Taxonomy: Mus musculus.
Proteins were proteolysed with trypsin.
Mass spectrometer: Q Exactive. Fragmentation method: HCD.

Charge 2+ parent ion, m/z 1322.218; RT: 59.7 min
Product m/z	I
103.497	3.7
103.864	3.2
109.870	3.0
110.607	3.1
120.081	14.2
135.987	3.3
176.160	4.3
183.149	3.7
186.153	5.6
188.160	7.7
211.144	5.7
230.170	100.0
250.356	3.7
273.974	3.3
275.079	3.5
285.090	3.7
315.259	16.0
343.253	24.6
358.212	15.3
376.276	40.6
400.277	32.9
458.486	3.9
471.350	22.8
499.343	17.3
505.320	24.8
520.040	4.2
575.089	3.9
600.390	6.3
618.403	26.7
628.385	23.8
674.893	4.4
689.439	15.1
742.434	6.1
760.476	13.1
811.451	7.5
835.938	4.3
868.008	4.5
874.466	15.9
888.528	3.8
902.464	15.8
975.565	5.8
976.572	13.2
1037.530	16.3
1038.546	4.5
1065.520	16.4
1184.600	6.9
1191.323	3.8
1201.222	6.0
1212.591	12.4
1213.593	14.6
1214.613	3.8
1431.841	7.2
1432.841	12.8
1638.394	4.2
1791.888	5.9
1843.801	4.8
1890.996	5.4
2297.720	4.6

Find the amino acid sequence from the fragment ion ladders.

The neutral mass of the precursor (m/z 1322.218, 2+) is 2642.421 Da.

With water plus a proton (19.018) as the starting point, the y ladder from the C-terminus reads:
y1 376.276: +357.258 = K(+229.16)
y2 505.320: +129.044 = E
y3 618.403: +113.083 = L/I
y4 689.439: +71.036 = A
y5 760.476: +71.037 = A
y6 888.528: +128.052 = Q
y7 975.565: +87.037 = S
y? 1431.841: +456.276 = residues left unassigned
MH+ exceeds the last y ion by 1211.59, corresponding to residues left unassigned

b ladder from the N-terminus, baseline proton = 1.007:
b1 343.253: +342.246 = L/I with the terminal +229.16
b2 400.277: +57.024 = G
b3 499.343: +99.066 = V
b4 628.385: +129.042 = E
b5 742.434: +114.049 = N
b6 902.464: +160.030 = C(+57.02)
b7 1065.520: +163.056 = Y
b8 1212.591: +147.071 = F

What the steps support is [TMT6plex]-LGVENC[Carbamidomethyl]YF<gap 456.276>SQAALEK[TMT6plex]; they leave the rest open. Each L may be isoleucine.

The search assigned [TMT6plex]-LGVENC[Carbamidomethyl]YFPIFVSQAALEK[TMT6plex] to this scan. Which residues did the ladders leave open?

PIFV weighs 456.274, for the gap of 456.276.
The peptide's calculated mass is 2642.418 Da.

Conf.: almost certain, 99%
Annotation:
m/z 230.17: whole tag
m/z 376.28: y1
m/z 400.28: b2
m/z 618.40: y3
m/z 505.32: y2
m/z 343.25: b1
m/z 628.39: b4
m/z 471.35: a3
m/z 499.34: b3
m/z 1065.52: b7
m/z 1037.53: a7
m/z 315.26: a1
m/z 874.47: a6
m/z 902.46: b6
m/z 358.21: internal-FPI
m/z 689.44: y4
m/z 1213.59: b8 13C
m/z 120.08: immonium F
m/z 760.48: y5
m/z 1212.59: b8
m/z 1431.84: y11
m/z 1184.60: a8
m/z 600.39: y3-18
m/z 742.43: b5
m/z 975.57: y7
m/z 211.14: internal-PI
m/z 888.53: y6
m/z 183.15: internal-PI-28
m/z 275.08: internal-NC[Carbamidomethyl]